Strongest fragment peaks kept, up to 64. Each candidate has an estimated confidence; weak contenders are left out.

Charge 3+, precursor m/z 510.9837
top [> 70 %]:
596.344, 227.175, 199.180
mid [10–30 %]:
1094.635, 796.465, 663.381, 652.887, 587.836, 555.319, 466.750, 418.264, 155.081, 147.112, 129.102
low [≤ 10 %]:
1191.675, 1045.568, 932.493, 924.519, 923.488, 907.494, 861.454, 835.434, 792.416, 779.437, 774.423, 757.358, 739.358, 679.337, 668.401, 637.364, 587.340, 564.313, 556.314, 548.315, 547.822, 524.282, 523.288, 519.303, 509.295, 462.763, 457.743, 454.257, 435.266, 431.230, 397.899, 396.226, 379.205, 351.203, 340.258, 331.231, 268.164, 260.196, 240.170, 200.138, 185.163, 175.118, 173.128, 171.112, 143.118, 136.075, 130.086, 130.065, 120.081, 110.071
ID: ILIPGLQQLHSALK
Posterior probability: 99%
Modifications: none
Theoretical neutral mass: 1529.9293 Da
Explained intensity: 77%
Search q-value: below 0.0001
Order not fixed by the main ion series: none
Fragment matches: 110.071 (immonium H) | 129.102 (y1-H2O) | 130.086 (y1-NH3) | 143.118 (internal-GL-CO) | 147.112 (y1) | 155.081 (internal-PG) | 171.112 (internal-GL) | 199.180 (a2) | 227.175 (b2) | 260.196 (y2) | 268.164 (internal-IPG) | 331.231 (y3) | 340.258 (b3) | 379.205 (internal-QLH) | 397.899 (y11 3+) | 418.264 (y4) | 454.257 (y8-NH3 2+) | 462.763 (y8 2+) | 519.303 (y9 2+) | 524.282 (internal-PGLQQ) | 547.822 (y10 2+) | 555.319 (y5) | 587.340 (y11-H2O 2+) | 587.836 (y11-NH3 2+) | 596.344 (y11 2+) | 637.364 (internal-PGLQQL) | 652.887 (y12 2+) | 668.401 (y6) | 779.437 (y7-NH3) | 796.465 (y7) | 907.494 (y8-NH3) | 924.519 (y8) | 1094.635 (y10) | 1191.675 (y11)

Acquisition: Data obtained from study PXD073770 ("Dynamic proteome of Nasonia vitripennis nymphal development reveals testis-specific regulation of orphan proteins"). Species sampled: Nasonia vitripennis. Digest: trypsin. Instrument used: Q Exactive HF.